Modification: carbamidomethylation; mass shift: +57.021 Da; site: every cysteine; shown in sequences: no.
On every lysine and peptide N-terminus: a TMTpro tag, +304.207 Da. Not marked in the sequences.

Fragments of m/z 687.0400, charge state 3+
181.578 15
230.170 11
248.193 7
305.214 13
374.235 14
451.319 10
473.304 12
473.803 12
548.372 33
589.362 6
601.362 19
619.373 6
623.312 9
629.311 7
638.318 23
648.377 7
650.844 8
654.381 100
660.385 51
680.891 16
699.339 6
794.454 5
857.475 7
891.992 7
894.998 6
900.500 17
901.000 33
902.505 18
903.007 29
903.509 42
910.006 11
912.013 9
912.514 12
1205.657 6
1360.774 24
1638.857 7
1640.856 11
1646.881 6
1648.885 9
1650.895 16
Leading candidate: S[Phospho]VQPTSEERIPK (secure, 99%)
Modified residues: phosphorylation on S1
Molecular formula: C74[13C]14H150N19[15N]4O30P
Calculated mass: 2058.1008 Da
Precursor error: -1.3 ppm
Matched intensity: 39%
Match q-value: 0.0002
Source protein: Septin-9 (Septin9, Q80UG5)
Residues: 325-336
Species: Mus musculus
Peak annotations:
181.578 15 unknown
230.170 11 unknown
248.193 7 unknown
305.214 13 whole tag
374.235 14 unknown
451.319 10 y1
473.304 12 b2-H3PO4
473.803 12 y5²⁺
548.372 33 y2
589.362 6 unknown
601.362 19 b3-H3PO4
619.373 6 unknown
623.312 9 unknown
629.311 7 unknown
638.318 23 unknown
648.377 7 unknown
650.844 8 b9-H3PO4²⁺
654.381 100 precursor-H3PO4³⁺
660.385 51 unknown
680.891 16 y9²⁺
699.339 6 b3
794.454 5 y11²⁺
857.475 7 unknown
891.992 7 unknown
894.998 6 unknown
900.500 17 unknown
901.000 33 unknown
902.505 18 unknown
903.007 29 unknown
903.509 42 unknown
910.006 11 unknown
912.013 9 unknown
912.514 12 unknown
1205.657 6 unknown
1360.774 24 y9
1638.857 7 unknown
1640.856 11 unknown
1646.881 6 unknown
1648.885 9 unknown
1650.895 16 unknown

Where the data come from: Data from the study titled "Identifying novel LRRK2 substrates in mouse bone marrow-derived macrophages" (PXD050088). The sample comes from Mus musculus. Experimental condition: material: bone marrow-derived macrophages. The protease used was trypsin. The spectra come from Orbitrap Eclipse, and fragmentation was by HCD.